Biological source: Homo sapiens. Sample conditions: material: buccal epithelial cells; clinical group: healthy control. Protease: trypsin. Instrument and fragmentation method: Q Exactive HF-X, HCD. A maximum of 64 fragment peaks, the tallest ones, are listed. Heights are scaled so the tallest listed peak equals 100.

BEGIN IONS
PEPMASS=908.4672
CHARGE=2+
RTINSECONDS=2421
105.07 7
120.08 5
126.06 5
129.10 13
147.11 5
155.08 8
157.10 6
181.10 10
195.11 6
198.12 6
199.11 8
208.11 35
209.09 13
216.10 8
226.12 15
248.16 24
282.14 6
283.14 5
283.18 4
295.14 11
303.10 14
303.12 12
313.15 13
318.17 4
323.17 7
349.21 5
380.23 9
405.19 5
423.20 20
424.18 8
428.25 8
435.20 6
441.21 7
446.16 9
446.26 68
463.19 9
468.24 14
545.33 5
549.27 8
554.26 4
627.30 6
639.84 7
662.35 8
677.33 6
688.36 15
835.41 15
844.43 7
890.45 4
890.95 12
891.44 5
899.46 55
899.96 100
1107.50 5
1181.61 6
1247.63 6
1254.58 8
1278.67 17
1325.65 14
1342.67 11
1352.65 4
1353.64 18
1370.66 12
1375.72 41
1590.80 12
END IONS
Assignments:
| m/z | ion |
|---|---|
| 147.11 | y1 |
| 248.16 | y2 |
| 349.21 | y3 |
| 446.26 | y4 |
| 545.33 | y5 |
| 1181.61 | y10 |
| 1278.67 | y11 |
| 639.84 | y11++ |
| 1375.72 | y12 |
| 688.36 | y12++ |
| 1590.80 | y14 |
| 844.43 | y15++ |
| 226.12 | b2 |
| 313.15 | b3 |
| 441.21 | b4 |
| 1370.66 | b12 |
| 129.10 | y1-H2O |
| 428.25 | y4-H2O |
| 208.11 | b2-H2O |
| 209.09 | b2-NH3 |
| 295.14 | b3-H2O |
| 423.20 | b4-H2O |
| 424.18 | b4-NH3 |
| 1107.50 | b10-NH3 |
| 1254.58 | b11-NH3 |
| 1352.65 | b12-H2O |
| 1353.64 | b12-NH3 |
| 198.12 | a2 |
| 1342.67 | a12 |
| 899.46 | precursor-H2O++ |
| 899.96 | precursor-NH3++ |
| 181.10 | PT-H2O internal |
| 195.11 | PP internal |
| 199.11 | PT internal |
| 216.10 | SQ internal |
| 323.17 | QPP internal |
| 120.08 | immonium F |
Interpretation: QPSQPPPQEIFVPTTK, carrying a sodium ion in place of a proton (+21.982 Da) at an undetermined site
Assignment confidence: probable